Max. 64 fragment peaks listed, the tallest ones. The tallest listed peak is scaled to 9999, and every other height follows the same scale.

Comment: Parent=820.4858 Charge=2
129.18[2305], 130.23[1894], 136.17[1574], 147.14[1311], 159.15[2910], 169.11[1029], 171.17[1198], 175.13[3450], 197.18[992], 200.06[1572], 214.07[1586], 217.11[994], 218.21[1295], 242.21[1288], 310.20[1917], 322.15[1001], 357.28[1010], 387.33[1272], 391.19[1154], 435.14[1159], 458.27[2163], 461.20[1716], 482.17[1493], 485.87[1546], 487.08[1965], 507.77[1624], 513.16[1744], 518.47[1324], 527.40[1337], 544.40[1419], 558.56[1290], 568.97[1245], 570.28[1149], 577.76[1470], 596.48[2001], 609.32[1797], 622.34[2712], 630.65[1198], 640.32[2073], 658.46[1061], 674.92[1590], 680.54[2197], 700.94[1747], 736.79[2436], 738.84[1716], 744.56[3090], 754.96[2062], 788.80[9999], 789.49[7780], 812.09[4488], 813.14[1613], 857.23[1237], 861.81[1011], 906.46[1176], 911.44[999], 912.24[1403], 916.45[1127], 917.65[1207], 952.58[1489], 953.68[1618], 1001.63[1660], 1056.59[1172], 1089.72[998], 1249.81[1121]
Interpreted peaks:
147.14  y1
487.08  y4
544.40  y5
744.56  y7
952.58  y9
1089.72  y10
242.21  b2
129.18  y1-H2O
357.28  y3-NH3
527.40  y5-NH3
640.32  y6-NH3
322.15  b3-NH3
435.14  b4-NH3
214.07  a2
Ranking:
#1 QLPLVHHASIGIQVK | secure, 99%
Theoretical neutral mass: 1638.9570 Da | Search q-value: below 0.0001 | From protein: SIMPL domain-containing protein (MSMEG_6215, A0R5J6) | Protein positions: 102-116 | Residues whose order the peaks leave open: Q1-L2, P3-V5, H7-A8, S9-I10, I12-V14

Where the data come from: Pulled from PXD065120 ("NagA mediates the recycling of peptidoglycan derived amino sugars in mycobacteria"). Source species: Mycolicibacterium smegmatis. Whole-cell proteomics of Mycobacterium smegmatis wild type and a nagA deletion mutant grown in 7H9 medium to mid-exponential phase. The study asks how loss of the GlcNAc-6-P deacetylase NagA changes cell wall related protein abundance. The sample: material: whole cells; medium: Middlebrook 7H9; time: mid-exponential phase (OD600 0.8); genotype: wild type. Cleavage enzyme: trypsin. Instrument of acquisition: Orbitrap Fusion. MS2 resolution: low (0.5 m/z tolerance).